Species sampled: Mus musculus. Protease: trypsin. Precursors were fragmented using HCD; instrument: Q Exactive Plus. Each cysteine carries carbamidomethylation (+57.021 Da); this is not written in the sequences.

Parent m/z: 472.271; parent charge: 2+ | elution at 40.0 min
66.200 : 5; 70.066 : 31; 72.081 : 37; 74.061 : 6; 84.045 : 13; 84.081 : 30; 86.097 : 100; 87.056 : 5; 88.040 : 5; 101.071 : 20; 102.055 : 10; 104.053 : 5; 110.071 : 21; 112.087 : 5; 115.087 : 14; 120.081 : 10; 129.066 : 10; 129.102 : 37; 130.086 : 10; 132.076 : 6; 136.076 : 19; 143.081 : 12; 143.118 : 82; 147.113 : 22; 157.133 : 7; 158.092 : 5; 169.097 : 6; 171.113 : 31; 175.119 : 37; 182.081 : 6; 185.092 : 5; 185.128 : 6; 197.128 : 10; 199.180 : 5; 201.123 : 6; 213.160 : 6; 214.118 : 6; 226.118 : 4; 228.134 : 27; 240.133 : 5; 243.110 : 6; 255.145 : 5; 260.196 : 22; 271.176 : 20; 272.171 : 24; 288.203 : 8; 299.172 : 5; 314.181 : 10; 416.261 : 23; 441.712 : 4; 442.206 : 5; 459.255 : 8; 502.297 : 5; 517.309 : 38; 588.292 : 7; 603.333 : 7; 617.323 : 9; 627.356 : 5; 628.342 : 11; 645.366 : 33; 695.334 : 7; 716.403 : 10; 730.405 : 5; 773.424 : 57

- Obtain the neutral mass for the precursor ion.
  The neutral mass is 942.527 Da, from (m/z − 1.00728) × 2.

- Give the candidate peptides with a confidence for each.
  GLGAQTGALR
ID confidence: 0.99
Competing matches: nothing close

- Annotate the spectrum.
  imm T = 74.061, imm Q-NH3 = 84.045, imm L/I = 86.097, imm Q = 101.071, imm R-NH3 = 112.087, int(GA) = 129.066, a2 = 143.118, int(AL-CO) = 157.133, y1-NH3 = 158.092, b2 = 171.113, y1 = 175.119, int(AL) = 185.128, b3 = 228.134, y2-NH3 = 271.176, y2 = 288.203, b4 = 299.172, y6-H2O++ = 314.181, y4 = 416.261, y5 = 517.309, y6-H2O = 627.356, y6-NH3 = 628.342, y6 = 645.366, y7 = 716.403, y8 = 773.424

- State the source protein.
  Disco-interacting protein 2 homolog A (Dip2a, Q8BWT5), residues 1209 to 1218.

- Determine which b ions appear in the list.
  b2, b3 and b4.

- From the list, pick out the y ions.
  y1, y2, y4, y5, y6, y7 and y8.